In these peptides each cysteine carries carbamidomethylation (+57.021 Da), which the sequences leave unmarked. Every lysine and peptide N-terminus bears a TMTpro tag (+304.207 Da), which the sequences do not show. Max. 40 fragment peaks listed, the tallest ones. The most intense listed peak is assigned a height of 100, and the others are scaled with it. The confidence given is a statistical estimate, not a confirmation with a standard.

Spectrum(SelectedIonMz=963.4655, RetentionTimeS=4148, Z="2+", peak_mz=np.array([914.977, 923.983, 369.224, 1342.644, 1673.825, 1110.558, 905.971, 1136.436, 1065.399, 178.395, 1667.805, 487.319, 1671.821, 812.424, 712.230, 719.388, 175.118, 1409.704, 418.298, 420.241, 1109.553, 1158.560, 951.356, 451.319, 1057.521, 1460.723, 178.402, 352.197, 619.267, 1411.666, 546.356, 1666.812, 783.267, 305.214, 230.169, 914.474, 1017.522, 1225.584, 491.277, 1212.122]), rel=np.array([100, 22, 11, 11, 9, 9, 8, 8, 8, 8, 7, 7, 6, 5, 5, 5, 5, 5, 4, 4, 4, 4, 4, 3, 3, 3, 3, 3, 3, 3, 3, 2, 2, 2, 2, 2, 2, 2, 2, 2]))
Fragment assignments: y3+ (369.224) | y7+ (812.424) | b4+ (719.388) | y1+ (175.118) | b1+ (420.241) | y10-H3PO4+ (1109.553) | y3-NH3+ (352.197) | cleaved tag (305.214) | prec-H3PO4++ (914.474) | b2+ (491.277)
Top hit: DALDLS[+79.9663]DINSEPPR - probable
PTMs: phosphorylation on S6 | Error: +3.1 ppm | Explained intensity: 15% | Species: Homo sapiens | Order not fixed by the main ion series: L3-D4, L5-D7, I8-E11

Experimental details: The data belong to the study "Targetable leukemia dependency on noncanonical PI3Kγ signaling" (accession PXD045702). Species of origin: Homo sapiens. Sample conditions: extract: phosphopeptide enrichment (Fe-NTA). Enzymatic digestion was performed using trypsin. Setup: Orbitrap Fusion Lumos, HCD.